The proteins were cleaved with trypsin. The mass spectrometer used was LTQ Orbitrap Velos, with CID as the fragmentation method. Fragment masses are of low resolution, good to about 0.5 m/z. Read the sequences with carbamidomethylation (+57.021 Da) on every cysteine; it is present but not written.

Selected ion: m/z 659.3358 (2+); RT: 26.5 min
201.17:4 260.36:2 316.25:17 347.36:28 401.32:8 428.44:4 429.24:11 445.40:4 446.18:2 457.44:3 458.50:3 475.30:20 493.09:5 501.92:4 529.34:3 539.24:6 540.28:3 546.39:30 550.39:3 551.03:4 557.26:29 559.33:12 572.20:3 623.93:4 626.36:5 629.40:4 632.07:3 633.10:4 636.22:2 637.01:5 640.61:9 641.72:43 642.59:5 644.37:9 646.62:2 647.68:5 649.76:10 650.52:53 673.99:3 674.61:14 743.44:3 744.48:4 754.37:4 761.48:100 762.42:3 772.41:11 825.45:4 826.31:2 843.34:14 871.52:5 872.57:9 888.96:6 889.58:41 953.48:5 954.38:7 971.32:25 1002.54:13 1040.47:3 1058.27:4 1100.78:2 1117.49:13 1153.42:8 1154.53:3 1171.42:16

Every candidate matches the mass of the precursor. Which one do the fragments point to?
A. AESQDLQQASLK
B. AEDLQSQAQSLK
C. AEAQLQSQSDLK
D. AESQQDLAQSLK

Choice B (AEDLQSQAQSLK). Match counts for b and y ions: 13 for A, 23 for B, 8 for C and 13 for D.

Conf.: very strong
Identified fragments: y7 = 761.48, precursor-H2O++ = 650.52, y8 = 889.58, y5 = 546.39, b5 = 557.26, y3 = 347.36, b9 = 971.32, y4 = 475.30, b3 = 316.25, b11 = 1171.42, b8 = 843.34, y6 = 674.61, y9 = 1002.54, y10 = 1117.49, y10++ = 559.33, b4 = 429.24, b7 = 772.41, y8-NH3 = 872.57, b6 = 644.37, a4 = 401.32, b9-NH3 = 954.38, b5-H2O = 539.24, b9-H2O = 953.48, y8-H2O = 871.52, b6-H2O = 626.36, y9++ = 501.92, b7-H2O = 754.37, b2 = 201.17, y8++ = 445.40, y11++ = 623.93, b8-H2O = 825.45, y7-H2O = 743.44, y4-H2O = 457.44, b10-H2O = 1040.47, y7 13C = 762.42, y2 = 260.36